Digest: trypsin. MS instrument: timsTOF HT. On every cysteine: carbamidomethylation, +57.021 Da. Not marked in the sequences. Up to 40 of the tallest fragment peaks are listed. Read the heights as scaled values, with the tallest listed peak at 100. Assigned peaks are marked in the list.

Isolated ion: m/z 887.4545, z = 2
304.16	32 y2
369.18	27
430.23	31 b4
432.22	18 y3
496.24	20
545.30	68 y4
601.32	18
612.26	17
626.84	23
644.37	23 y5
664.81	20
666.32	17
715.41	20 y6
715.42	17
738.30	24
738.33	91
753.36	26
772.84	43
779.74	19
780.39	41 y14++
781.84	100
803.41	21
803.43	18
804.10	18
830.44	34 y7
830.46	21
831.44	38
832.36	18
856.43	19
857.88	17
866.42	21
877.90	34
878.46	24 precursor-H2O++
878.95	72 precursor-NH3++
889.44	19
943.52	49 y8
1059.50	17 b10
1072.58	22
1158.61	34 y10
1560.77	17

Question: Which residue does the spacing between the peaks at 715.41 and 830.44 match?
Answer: The gap amounts to 115.03; the matching residue is aspartate (D) at residue mass 115.03.

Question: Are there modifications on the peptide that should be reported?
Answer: No, none.

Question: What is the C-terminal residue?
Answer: Arginine, written R.

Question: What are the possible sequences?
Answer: LTTNGESQLDAVLQER (99%)